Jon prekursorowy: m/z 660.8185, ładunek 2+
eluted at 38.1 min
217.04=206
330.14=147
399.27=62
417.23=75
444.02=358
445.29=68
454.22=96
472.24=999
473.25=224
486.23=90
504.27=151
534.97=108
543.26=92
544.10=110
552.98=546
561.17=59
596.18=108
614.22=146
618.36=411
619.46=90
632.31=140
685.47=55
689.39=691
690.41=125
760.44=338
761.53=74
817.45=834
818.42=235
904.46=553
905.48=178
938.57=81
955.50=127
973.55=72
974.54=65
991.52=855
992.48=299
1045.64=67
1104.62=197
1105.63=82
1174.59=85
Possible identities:
1. SEISSGAANDIEK | almost certain
Explained intensity: 75%; Backbone bonds with an ion: 9 of 12; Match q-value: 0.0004; From protein: ATP-dependent zinc metalloprotease FtsH (ftsH, Q601M7); Species: Mesomycoplasma hyopneumoniae; Observed mass: 1319.622 Da
Fragment annotation:
m/z 991.52: y10
m/z 817.45: y8
m/z 689.39: y6
m/z 904.46: y9
m/z 552.98: y11^2
m/z 618.36: y5
m/z 760.44: y7
m/z 992.48: y10 iso1
m/z 818.42: y8 iso1
m/z 217.04: b2
m/z 1104.62: y11
m/z 905.48: y9 iso1
m/z 504.27: b5 or y4
m/z 330.14: b3
m/z 614.22: b7-18
m/z 632.31: b7
m/z 690.41: y6 iso1
m/z 543.26: b6-18
m/z 619.46: y5 iso1
m/z 486.23: b5-18
m/z 1174.59: b12
m/z 1105.63: y11 iso1
m/z 417.23: b4
m/z 761.53: y7 iso1
m/z 973.55: y10-18
m/z 1045.64: b11
m/z 399.27: b4-18
m/z 561.17: b6
m/z 685.47: b8-18

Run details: Species listed for the study: Mesomycoplasma hyopneumoniae 232 and Mycoplasma feriruminatoris. Whole-proteome label-free shotgun comparison of a slow-growing mycoplasma (M. hyopneumoniae) and a fast-growing one (M. feriruminatoris) to study proteome features linked to growth rate. Cells of each species were grown in their own medium, lysed with urea or SDS buffer, with two biological replicates per condition and species. Conditions of this sample: strain: 232; material: cells; medium: Hayflick medium without glucose with 0.5% sodium pyruvate; time: 48 h growth. Digested with trypsin. Spectra from LTQ Orbitrap Velos, fragmentation method CID. The fragment scans are low resolution (about ±0.5 m/z).